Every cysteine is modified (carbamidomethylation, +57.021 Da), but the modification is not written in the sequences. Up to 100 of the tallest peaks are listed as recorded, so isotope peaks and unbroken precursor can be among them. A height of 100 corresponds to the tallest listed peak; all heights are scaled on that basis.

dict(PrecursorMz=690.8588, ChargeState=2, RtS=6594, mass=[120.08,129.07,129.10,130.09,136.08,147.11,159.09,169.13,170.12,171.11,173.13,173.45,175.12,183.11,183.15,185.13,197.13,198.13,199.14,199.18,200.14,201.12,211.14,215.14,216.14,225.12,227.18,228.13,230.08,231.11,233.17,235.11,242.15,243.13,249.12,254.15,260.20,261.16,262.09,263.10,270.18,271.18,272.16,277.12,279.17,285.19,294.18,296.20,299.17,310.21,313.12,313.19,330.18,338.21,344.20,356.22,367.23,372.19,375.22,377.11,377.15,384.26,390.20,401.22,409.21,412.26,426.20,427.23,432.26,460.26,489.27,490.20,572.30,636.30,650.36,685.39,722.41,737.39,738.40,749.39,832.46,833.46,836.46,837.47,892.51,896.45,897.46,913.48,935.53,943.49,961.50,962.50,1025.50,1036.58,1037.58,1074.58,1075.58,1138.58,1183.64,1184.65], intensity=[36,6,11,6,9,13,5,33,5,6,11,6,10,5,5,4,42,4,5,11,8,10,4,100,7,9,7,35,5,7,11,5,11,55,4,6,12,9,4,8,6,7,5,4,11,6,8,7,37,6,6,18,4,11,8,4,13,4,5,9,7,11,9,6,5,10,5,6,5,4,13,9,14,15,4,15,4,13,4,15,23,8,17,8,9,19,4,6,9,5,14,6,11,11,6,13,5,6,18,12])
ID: EILEFLM[Oxidation]NDLK
Conf.: confident, 99%
PTMs: oxidation on M7; Theoretical neutral mass: 1379.7007 Da; Precursor error: +1.7 ppm; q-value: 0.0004; Source protein: Putative enoyl-[acyl-carrier-protein] reductase II (fabI, D5RC53); Residues the ladder does not order: E1-I2
Peak identities: immonium F = 120.08; y1-18 = 129.10; y1-17 = 130.09; y1 = 147.11; a2 = 215.14; a2 isotope = 216.14; b2-18 = 225.12; b2 = 243.13; y2 = 260.20; b3-18 = 338.21; b3 = 356.22; int. LEF-18 = 372.19; y3 = 375.22; int. M[Oxidation]ND = 377.11; int. LEF = 390.20; y4 = 489.27; int. LM[Oxidation]ND = 490.20; y5-64 = 572.30; y5 = 636.30; y6-64 = 685.39; y6 = 749.39; y7-64 = 832.46; y7-64 isotope = 833.46; y7 = 896.45; y7 isotope = 897.46; y8-64 = 961.50; y8-64 isotope = 962.50; y8 = 1025.50; y9-64 = 1074.58; y9-64 isotope = 1075.58; y9 = 1138.58

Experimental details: The origin of the sample is Fusobacterium nucleatum subsp. nucleatum ATCC 23726. Sample details: strain: ATCC 23726; material: cells; genome: NZ_CP028109.1. Digest: trypsin. Run on Orbitrap Fusion, fragmented with HCD.